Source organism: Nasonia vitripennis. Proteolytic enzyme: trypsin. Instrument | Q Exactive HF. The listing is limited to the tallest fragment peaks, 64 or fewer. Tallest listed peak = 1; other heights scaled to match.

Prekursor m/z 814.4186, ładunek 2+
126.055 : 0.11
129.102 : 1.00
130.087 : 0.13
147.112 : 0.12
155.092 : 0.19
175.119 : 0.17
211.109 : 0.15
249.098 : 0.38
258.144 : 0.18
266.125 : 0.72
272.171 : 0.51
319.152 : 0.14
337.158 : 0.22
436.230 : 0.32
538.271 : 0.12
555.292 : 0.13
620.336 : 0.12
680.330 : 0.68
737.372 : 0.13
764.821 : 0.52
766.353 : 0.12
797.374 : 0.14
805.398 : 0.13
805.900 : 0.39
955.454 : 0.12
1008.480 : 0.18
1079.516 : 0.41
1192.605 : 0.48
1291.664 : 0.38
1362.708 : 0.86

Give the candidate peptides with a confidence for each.
HQAVLAEINNHEPR (confidence 0.99)

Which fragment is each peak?
175.119 -> y1 +R; 272.171 -> y2 +P; 538.271 -> y4 +HE; 766.353 -> y6 +NN; 1008.480 -> y8 +EI; 1079.516 -> y9 +A; 1192.605 -> y10 +L; 1291.664 -> y11 +V; 1362.708 -> y12 +A; 266.125 -> b2 +HQ; 337.158 -> b3 +A; 436.230 -> b4 +V; 737.372 -> y13-NH3(2+); 249.098 -> b2-NH3; 319.152 -> b3-H2O; 805.398 -> p-H2O(2+); 805.900 -> p-NH3(2+)

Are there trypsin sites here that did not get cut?
Missed cleavages: none.